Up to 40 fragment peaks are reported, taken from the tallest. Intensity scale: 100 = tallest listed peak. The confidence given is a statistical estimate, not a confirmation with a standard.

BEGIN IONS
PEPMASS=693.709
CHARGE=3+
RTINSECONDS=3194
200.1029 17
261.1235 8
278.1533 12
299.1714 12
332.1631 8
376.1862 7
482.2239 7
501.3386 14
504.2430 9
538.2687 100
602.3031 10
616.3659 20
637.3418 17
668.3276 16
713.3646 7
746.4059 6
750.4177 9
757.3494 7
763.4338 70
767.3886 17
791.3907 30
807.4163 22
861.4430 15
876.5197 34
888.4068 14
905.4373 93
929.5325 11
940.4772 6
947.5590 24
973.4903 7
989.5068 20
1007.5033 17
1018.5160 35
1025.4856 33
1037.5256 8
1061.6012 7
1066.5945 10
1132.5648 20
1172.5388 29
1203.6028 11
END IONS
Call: KLYGDDVNLNALFDIQIK
How sure: fairly confident
Other possibilities: -
PTMs: none; Molecular formula: C95H151N23O29; Backbone bonds with an ion: 8 of 17; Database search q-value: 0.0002; From protein: Alpha-1,4 glucan phosphorylase (PPAR00522_LOCUS10682, A0A7S0V133); Protein positions: 595-612; Measured neutral mass: 2078.105 Da; Residues whose order the peaks leave open: K1-V7, I15-K18
Matched peaks: {"299.17": "internal LNA", "376.19": "internal LFD", "501.34": "y_4", "504.24": "internal FDIQ", "602.30": "b_11++", "616.37": "y_5", "746.41": "y_6-NH3", "763.43": "y_6", "791.39": "b_7", "876.52": "y_7", "888.41": "b_8-NH3", "905.44": "b_8", "947.56": "y_8", "1018.52": "b_9", "1061.60": "y_9", "1132.56": "b_10", "1203.60": "b_11"}

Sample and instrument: Taxonomy: Polytomella sp. SAG 198.80. Conditions of this sample: strain: SAG 198.80; material: cells; medium: HAP medium with acetate (1 gC/L); time: exponential growth phase. Cleavage enzyme: trypsin. MS used: Q Exactive HF.